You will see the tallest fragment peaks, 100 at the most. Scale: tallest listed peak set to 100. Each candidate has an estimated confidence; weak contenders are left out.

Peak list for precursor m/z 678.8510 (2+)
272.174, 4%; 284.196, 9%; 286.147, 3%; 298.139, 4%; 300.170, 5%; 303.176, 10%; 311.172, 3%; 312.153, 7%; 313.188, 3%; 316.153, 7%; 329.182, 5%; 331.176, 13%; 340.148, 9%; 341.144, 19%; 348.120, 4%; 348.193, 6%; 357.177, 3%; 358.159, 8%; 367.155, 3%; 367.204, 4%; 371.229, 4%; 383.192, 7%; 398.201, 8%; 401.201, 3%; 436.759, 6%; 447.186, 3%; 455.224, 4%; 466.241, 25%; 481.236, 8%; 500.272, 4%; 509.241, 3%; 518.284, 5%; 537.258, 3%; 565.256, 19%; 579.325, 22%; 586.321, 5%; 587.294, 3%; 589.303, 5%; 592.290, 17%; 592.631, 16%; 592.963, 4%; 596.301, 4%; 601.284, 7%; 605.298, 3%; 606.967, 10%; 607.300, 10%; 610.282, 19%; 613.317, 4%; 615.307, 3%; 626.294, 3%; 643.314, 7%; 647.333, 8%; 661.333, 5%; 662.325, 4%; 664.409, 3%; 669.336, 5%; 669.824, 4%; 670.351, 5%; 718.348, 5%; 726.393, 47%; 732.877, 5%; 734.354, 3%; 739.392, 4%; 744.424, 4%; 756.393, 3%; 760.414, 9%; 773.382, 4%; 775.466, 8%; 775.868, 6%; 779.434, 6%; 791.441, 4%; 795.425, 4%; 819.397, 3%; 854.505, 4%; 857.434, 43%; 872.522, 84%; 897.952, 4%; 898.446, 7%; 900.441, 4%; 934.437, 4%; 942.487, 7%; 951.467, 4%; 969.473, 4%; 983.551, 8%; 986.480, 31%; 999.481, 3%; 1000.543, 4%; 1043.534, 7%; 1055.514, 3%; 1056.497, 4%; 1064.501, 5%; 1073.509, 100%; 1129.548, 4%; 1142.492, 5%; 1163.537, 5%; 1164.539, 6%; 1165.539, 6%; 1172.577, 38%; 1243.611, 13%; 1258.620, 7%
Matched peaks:
b3 284.20
y2 303.18
SEM internal 348.12
b4 371.23
y3 466.24
b5 500.27
y8++ 537.26
y4 579.33
y5 726.39
y6 857.43
y7 986.48
y8 1073.51
y9 1172.58
y10 1243.61
Assignment: LAVSEMFLYQR (prob. 99%)
Calculated mass: 1355.6908 Da
Matched intensity: 38%
Bond coverage: 9 of 10
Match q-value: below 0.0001
Neutral mass: 1355.687 Da
Stretches of unproven order: Q10-R11
Likely interfering peptide: INTQWLLTSGTTEANAWK, 3+, precursor 678.68. Ions: b3 329.18, y6 718.35, y7 819.40, y10 1064.50

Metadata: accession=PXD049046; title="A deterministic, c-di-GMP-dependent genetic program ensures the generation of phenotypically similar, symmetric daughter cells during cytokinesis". The analysed material came from Myxococcus xanthus. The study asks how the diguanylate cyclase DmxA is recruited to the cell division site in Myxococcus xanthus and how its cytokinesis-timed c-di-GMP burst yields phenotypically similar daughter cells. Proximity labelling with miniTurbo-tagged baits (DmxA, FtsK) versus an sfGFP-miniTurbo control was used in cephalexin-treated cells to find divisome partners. The peptides come from proteins digested with trypsin. Spectra from Orbitrap Exploris 480, fragmentation method HCD.